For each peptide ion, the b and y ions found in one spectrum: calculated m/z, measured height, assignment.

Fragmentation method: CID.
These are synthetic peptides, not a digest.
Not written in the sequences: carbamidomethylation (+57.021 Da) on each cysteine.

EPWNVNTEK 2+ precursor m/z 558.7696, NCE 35
276.155 : 9 y2
377.203 : 23 y3
413.182 : 9 b3
445.722 : 50 y7++
491.246 : 100 y4
494.248 : 18 y8++
527.225 : 23 b4
590.314 : 27 y5
704.357 : 32 y6
890.437 : 9 y7
970.427 : 5 b8

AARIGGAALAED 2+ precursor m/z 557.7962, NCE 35
263.087 : 10 y2
299.183 : 4 b3
334.124 : 15 y3
334.696 : 2 b8++
391.238 : 13 b9++
412.267 : 7 b4
426.756 : 23 b10++
447.209 : 11 y4
469.288 : 4 b5
486.759 : 2 y10++
491.277 : 100 b11++
518.246 : 6 y5
526.310 : 3 b6
597.347 : 9 b7
646.304 : 2 y7
668.384 : 21 b8
703.326 : 4 y8
781.468 : 59 b9
816.410 : 4 y9
852.505 : 48 b10
972.511 : 1 y10
981.548 : 2 b11

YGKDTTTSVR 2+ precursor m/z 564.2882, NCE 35
175.119 : 3 y1
221.092 : 1 b2
274.187 : 2 y2
283.134 : 1 b5++
349.187 : 9 b3
361.219 : 7 y3
454.246 : 70 y8++
462.267 : 15 y4
464.214 : 27 b4
482.757 : 47 y9++
664.362 : 57 y6
666.309 : 6 b6
767.357 : 3 b7
779.389 : 100 y7
854.389 : 2 b8
907.484 : 5 y8
953.457 : 4 b9
964.506 : 4 y9

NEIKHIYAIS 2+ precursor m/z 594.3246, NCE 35
219.134 : 2 y2
244.093 : 6 b2
357.177 : 6 b3
449.743 : 3 b7++
453.234 : 2 y4
472.782 : 3 y8++
485.272 : 39 b4
537.303 : 10 y9++
541.803 : 100 b9++
566.318 : 2 y5
622.331 : 1 b5
703.377 : 2 y6
735.415 : 9 b6
831.472 : 5 y7
898.478 : 7 b7
944.556 : 4 y8
969.515 : 12 b8

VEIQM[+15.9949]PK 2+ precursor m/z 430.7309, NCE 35
229.118 : 45 b2
244.166 : 3 y2
316.675 : 1 y5++
342.202 : 7 b3
381.197 : 2 y6++
391.201 : 6 y3
470.261 : 2 b4
519.260 : 21 y4
617.296 : 2 b5
632.344 : 100 y5
761.386 : 9 y6

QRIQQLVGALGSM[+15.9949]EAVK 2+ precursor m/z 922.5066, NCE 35
317.218 : 14 y3
526.310 : 14 b4
654.368 : 14 b5
737.350 : 57 y7
767.452 : 43 b6
799.920 : 57 b15++
849.454 : 100 b16++
850.434 : 71 y8
858.477 : 57 y16++
866.521 : 100 b7
978.492 : 86 y10
994.579 : 57 b9
1077.561 : 29 y11
1107.663 : 86 b10
1164.685 : 14 b11

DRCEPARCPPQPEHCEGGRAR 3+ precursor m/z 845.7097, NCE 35
443.203 : 4 b7++
471.720 : 2 y8++
516.300 : 6 y5
523.219 : 2 b8++
561.209 : 12 b4
584.767 : 1 y10++
645.343 : 2 y6
684.301 : 5 b11++
697.323 : 2 y12++
729.298 : 2 b6
732.827 : 4 b12++
745.849 : 12 y13++
797.348 : 24 b13++
805.373 : 5 y7
825.865 : 100 y14++
865.878 : 4 b14++
885.400 : 1 b7
942.432 : 10 y8
987.960 : 27 y17++
1010.415 : 11 b16++
1038.925 : 1 b17++
1052.482 : 1 y18++
1067.436 : 2 b18++
1132.497 : 5 y19++
1168.528 : 2 y10
1181.005 : 7 b20++
1490.692 : 2 y13

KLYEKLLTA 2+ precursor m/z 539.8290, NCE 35
191.103 : 25 y2
242.186 : 15 b2
304.187 : 4 y3
388.239 : 8 b6++
405.250 : 11 b3
417.271 : 4 y4
419.239 : 3 y7++
444.781 : 19 b7++
475.781 : 3 y8++
495.305 : 43 b8++
534.292 : 5 b4
545.366 : 8 y5
662.387 : 14 b5
674.408 : 19 y6
775.471 : 19 b6
837.472 : 100 y7
888.555 : 53 b7
950.556 : 71 y8

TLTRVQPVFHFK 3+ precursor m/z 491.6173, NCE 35
215.139 : 7 b2
286.182 : 2 b5++
294.181 : 2 y2
350.211 : 6 b6++
387.719 : 9 y6++
398.737 : 2 b7++
448.272 : 2 b8++
472.288 : 2 b4
578.309 : 7 y4
579.333 : 4 y9++
590.335 : 1 b10++
629.856 : 100 y10++
677.377 : 2 y5
686.398 : 4 y11++
699.415 : 5 b6
774.430 : 15 y6

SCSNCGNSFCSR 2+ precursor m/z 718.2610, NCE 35
248.070 : 23 b2
262.151 : 23 y2
335.102 : 8 b3
385.666 : 2 y6++
414.177 : 6 y7++
422.182 : 85 y3
449.145 : 17 b4
494.192 : 4 y8++
551.214 : 6 y9++
569.250 : 79 y4
594.730 : 33 y10++
609.176 : 38 b5
656.282 : 100 y5
666.197 : 12 b6
674.745 : 23 y11++
770.325 : 21 y6
780.240 : 23 b7
827.346 : 87 y7
867.272 : 13 b8
987.377 : 69 y8
1014.340 : 21 b9
1101.420 : 31 y9
1174.371 : 12 b10
1188.452 : 85 y10
1261.403 : 4 b11

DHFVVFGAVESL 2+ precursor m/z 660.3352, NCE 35
219.134 : 14 y2
253.093 : 2 b2
348.177 : 13 y3
400.162 : 4 b3
401.698 : 1 b7++
437.216 : 4 b8++
447.245 : 17 y4
486.751 : 22 b9++
499.230 : 15 b4
518.282 : 3 y5
551.272 : 45 b10++
575.304 : 16 y6
594.788 : 100 b11++
598.298 : 49 b5
602.822 : 7 y11++
722.372 : 44 y7
745.367 : 25 b6
802.388 : 6 b7
821.440 : 14 y8
873.425 : 57 b8
972.494 : 61 b9
1067.577 : 1 y10
1101.536 : 52 b10
1188.568 : 4 b11

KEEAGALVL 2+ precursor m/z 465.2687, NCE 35
132.102 : 1 y1
231.170 : 7 y2
344.254 : 6 y3
350.187 : 4 b7++
387.187 : 1 b3
399.721 : 100 b8++
458.225 : 2 b4
543.350 : 1 y6
586.283 : 5 b6
699.367 : 24 b7
798.436 : 39 b8

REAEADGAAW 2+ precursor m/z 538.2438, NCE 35
205.097 : 36 y1
276.134 : 24 y2
400.680 : 7 b8++
404.193 : 3 y4
436.199 : 17 b9++
486.231 : 3 b4
519.220 : 3 y5
557.268 : 5 b5
590.257 : 2 y6
672.295 : 4 b6
729.316 : 2 b7
800.353 : 37 b8
871.390 : 100 b9

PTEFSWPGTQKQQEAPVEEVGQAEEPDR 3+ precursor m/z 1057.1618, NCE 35
328.150 : 1 b3
387.199 : 6 y3
475.219 : 4 b4
516.241 : 8 y4
562.251 : 2 b5
565.260 : 4 y10++
645.284 : 5 y5
716.321 : 11 y6
727.842 : 10 y13++
748.330 : 12 b6
758.365 : 2 b13++
763.360 : 3 y14++
822.886 : 6 b14++
827.881 : 2 y15++
844.380 : 8 y7
845.383 : 5 b7
858.405 : 11 b15++
891.911 : 1 y16++
901.401 : 34 y8
902.404 : 16 b8
956.465 : 5 b17++
1000.469 : 12 y9
1003.452 : 2 b9
1019.987 : 6 y18++
1020.987 : 9 b18++
1084.017 : 1 y19++
1085.508 : 7 b19++
1129.512 : 10 y10
1131.510 : 4 b10
1135.042 : 6 b20++
1163.553 : 6 b21++
1211.578 : 100 y22++
1227.582 : 6 b22++
1258.555 : 12 y11
1259.605 : 10 b11
1263.101 : 2 b23++
1304.617 : 14 y23++
1327.622 : 12 b24++
1348.133 : 10 y24++
1357.623 : 2 y12
1387.664 : 1 b12
1392.143 : 13 b25++
1421.668 : 8 y25++
1454.676 : 32 y13
1486.189 : 2 y26++
1498.183 : 4 b27++
1515.723 : 2 b13
1525.713 : 7 y14
1536.713 : 2 y27++
1644.765 : 3 b14
1654.755 : 2 y15
1715.802 : 8 b15